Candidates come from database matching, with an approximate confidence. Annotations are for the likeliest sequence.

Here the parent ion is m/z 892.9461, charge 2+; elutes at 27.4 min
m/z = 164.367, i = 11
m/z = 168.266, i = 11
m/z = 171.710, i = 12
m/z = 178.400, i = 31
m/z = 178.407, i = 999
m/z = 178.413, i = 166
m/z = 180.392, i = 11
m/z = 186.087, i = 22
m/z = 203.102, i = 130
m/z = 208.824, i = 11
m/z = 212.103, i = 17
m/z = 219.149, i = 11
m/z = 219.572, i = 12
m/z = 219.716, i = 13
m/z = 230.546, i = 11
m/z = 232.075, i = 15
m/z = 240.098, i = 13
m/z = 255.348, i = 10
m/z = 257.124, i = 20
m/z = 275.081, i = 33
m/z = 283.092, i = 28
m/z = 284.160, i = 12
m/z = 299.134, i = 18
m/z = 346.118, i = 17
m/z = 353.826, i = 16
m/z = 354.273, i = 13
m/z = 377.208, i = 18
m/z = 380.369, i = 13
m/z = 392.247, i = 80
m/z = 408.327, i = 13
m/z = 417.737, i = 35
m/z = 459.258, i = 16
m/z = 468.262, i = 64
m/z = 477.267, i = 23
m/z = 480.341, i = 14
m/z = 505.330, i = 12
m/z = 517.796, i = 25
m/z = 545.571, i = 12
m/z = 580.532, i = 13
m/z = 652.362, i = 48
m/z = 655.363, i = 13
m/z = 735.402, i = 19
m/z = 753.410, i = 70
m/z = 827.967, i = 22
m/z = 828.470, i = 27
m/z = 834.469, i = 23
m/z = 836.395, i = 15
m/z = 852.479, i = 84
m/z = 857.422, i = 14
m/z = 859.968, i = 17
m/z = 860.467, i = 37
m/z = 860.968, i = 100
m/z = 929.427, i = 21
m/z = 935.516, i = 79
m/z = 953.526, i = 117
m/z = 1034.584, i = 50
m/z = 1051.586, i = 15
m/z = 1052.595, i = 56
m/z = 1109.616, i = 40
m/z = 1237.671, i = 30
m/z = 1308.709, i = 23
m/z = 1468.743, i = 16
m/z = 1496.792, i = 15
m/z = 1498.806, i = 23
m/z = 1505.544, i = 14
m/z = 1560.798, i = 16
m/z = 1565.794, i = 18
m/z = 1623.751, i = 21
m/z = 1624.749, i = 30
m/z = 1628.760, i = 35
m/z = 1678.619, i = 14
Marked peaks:
- 203.102: y2 +PS
- 392.247: b1 +[TMTpro]-S
- 652.362: b3 +PY
- 753.410: b4 +T
- 852.479: b5 +V
- 953.526: b6 +T
- 1052.595: b7 +V
- 1109.616: b8 +G
- 1237.671: b9 +Q
- 1308.709: b10 +A
- 1468.743: b11 +C[Carbamidomethyl]
- 299.134: y3-H2O
- 735.402: b4-H2O
- 834.469: b5-H2O
- 935.516: b6-H2O
- 1034.584: b7-H2O
- 257.124: internal-GQA
- 346.118: internal-AC[Carbamidomethyl]N
Top hit: [TMTpro]-SPYTVTVGQAC[Carbamidomethyl]NPS
Chance of being right: 99%
PTMs: a TMTpro tag on the N-terminus and carbamidomethylation on C11
Elemental formula: C70[13C]7H122N18[15N]2O26S
Theoretical neutral mass: 1783.8735 Da
Source protein: Filamin-A (FLNA, P21333)
Location: 468-481
Taxon: Homo sapiens
Stretches of unproven order: P2-Y3, P13-S14

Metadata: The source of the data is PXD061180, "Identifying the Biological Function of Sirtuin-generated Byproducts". Taxonomy: Homo sapiens. Recorded for this sample: strain: HCT116; material: cell lysate; extract: soluble fraction after 48-58 °C heat gradient; multiplexed treatments: water control, O-acetyl-ADP-ribose, ADP-ribose, nicotinamide, NAD, AMP (1 mM each). Protein cleavage by trypsin. Fragmentation by HCD; spectra measured on Orbitrap Fusion Lumos.